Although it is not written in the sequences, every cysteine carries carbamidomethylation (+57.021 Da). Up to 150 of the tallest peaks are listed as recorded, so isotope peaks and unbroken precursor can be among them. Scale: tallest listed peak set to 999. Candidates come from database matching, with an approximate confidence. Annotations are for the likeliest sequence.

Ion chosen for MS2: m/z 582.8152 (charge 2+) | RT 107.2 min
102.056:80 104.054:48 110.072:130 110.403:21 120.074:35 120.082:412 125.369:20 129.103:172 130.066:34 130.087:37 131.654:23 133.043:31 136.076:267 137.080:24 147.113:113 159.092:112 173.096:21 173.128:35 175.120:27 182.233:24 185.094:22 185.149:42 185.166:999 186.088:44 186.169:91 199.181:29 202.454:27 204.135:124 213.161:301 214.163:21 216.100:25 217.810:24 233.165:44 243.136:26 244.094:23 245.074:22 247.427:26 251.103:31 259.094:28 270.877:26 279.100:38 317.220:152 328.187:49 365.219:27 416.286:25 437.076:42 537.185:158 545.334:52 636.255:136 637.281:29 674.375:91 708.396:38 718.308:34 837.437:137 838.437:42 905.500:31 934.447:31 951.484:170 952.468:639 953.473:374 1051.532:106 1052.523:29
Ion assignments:
147.113 y1 +K
204.135 y2 +G
317.220 y3 +L
416.286 y4 +V
545.334 y5 +E
674.375 y6 +E
837.437 y7 +Y
952.468 y8 +D
1051.532 y9 +V
213.161 b2 +LV
328.187 b3 +D
129.103 y1-H2O
130.087 y1-NH3
934.447 y8-H2O
185.166 a2
251.103 DY-CO internal
259.094 EE internal
279.100 DY internal
537.185 DYEE internal
102.056 imm. E
136.076 imm. Y
137.080 imm. Y 13C
186.169 a2 13C
214.163 b2 13C
838.437 y7 13C
953.473 y8 13C
Peptide call: LVDYEEVLGK
Reliability: very strong
Could also be: -
Modifications: none
Mass error: +7.2 ppm
Explained intensity: 69%
From protein: Aspartyl/asparaginyl beta-hydroxylase (ASPH, Q12797)
Location: 77-86
Observed mass: 1163.616 Da
Stretches of unproven order: none

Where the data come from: Organism(s): Homo sapiens. Clinical breast cancer samples from patients without and with lymph node involvement were profiled by quantitative proteomics to compare primary tumors, lymph node metastases and healthy breast tissue. Each sample was spiked with a super-SILAC mix of breast cancer cell lines as an internal standard. A separate validation cohort and single-shot runs were also measured, along with runs of cell lines. The sample: material: cell line. Spectra were acquired by HCD fragmentation.